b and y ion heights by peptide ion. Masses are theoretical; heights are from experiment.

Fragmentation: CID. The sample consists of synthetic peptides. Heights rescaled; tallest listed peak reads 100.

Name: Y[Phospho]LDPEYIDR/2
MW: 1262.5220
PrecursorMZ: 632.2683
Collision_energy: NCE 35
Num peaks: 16
290.146 12 y2+
348.172 2 y5++
357.121 69 b2+
396.698 2 y6++
403.230 14 y3+
454.211 5 y7++
472.148 11 b3+
566.293 10 y4+
569.201 1 b4+
695.336 2 y5+
698.243 6 b5+
792.389 100 y6+
861.307 14 b6+
907.416 50 y7+
974.391 20 b7+
1089.418 3 b8+

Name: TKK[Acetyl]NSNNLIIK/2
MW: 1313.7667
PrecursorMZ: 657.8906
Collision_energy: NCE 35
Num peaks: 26
230.150 13 b2+
260.197 19 y2+
358.190 4 b6++
373.281 11 y3+
400.255 25 b3+
401.245 4 y7++
415.212 2 b7++
458.267 7 y8++
471.754 11 b8++
486.365 6 y4+
514.298 11 b4+
528.296 12 b9++
543.319 19 y9++
584.838 5 b10++
600.408 7 y5+
601.330 7 b5+
607.367 17 y10++
714.451 8 y6+
715.373 3 b6+
801.483 25 y7+
829.416 5 b7+
915.526 68 y8+
942.500 16 b8+
1055.584 45 b9+
1085.631 100 y9+
1168.668 29 b10+

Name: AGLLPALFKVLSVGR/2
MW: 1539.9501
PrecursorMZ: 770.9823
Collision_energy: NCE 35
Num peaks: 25
242.150 8 b3+
331.209 2 y3+
355.234 4 b4+
418.241 8 y4+
509.824 1 y9++
523.324 5 b6+
531.325 10 y5+
545.343 3 y10++
593.869 100 y11++
630.393 15 y6+
636.408 6 b7+
650.411 17 y12++
655.416 2 b13++
706.953 3 y13++
735.464 1 y14++
758.488 14 y7+
783.476 3 b8+
905.557 25 y8+
911.571 2 b9+
1010.640 5 b10+
1018.641 9 y9+
1089.678 6 y10+
1123.724 6 b11+
1186.731 97 y11+
1299.815 2 y12+

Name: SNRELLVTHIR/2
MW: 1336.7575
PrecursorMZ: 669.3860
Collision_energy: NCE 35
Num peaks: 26
202.082 2 b2+
288.203 9 y2+
313.193 1 y5++
357.201 2 b6++
358.183 21 b3+
369.735 2 y6++
406.735 2 b7++
425.262 23 y3+
426.277 5 y7++
457.259 2 b8++
487.226 17 b4+
490.798 6 y8++
526.310 100 y4+
568.849 30 y9++
582.330 34 b10++
600.310 14 b5+
625.378 70 y5+
713.394 18 b6+
738.462 59 y6+
812.462 44 b7+
851.546 63 y7+
913.510 40 b8+
980.589 74 y8+
1050.569 36 b9+
1136.690 19 y9+
1163.653 65 b10+

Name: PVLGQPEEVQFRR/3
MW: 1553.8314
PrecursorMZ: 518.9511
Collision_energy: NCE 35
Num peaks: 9
197.128 5 b2+
310.213 1 b3+
417.733 1 y6++
495.293 1 b5+
530.780 6 y8++
594.810 1 y9++
623.320 23 y10++
679.862 100 y11++
729.397 13 y12++